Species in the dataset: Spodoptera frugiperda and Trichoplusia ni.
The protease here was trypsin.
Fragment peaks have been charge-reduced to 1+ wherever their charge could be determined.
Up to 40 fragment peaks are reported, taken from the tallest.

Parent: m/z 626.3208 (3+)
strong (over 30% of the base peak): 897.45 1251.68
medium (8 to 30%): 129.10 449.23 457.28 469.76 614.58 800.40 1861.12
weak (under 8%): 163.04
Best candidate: KPAEEKPAEPPMDPNVK 0.60
Measured neutral mass: 1875.941 Da
Fragment assignments: y8 = 897.45 | y4 = 457.28 | y8^2+ = 449.23 | y1-H2O = 129.10 | y7 = 800.40